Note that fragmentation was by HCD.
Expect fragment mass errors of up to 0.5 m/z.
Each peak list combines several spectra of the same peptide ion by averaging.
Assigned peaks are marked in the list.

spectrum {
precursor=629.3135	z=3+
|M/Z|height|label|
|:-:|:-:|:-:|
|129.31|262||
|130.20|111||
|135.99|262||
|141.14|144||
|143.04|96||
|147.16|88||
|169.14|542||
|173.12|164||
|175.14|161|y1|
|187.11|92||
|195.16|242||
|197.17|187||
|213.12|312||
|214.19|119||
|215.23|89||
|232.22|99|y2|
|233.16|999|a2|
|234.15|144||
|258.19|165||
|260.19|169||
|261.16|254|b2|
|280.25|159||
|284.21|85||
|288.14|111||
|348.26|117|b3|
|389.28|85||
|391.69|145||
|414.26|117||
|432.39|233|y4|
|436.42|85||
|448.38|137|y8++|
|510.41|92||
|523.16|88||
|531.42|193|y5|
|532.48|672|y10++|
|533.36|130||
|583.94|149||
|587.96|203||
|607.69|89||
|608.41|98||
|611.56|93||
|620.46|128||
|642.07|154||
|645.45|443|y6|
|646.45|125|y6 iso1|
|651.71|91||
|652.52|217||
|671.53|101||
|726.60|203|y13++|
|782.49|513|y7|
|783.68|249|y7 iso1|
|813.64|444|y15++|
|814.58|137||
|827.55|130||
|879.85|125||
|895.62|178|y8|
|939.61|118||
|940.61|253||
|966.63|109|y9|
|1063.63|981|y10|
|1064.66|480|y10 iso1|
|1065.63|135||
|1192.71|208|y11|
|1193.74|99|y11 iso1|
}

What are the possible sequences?
M[Oxidation]ISSMQEPALHNVSIGR
Certainty: almost certain

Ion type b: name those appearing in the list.
b2 and b3.

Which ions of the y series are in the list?
y1, y2, y4, y5, y6, y7, y8, y9, y10, y11, y13 and y15.

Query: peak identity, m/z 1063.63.
For m/z 1063.63, the assignment is y10: the last 10 residues (PALHNVSIGR), charge 1+.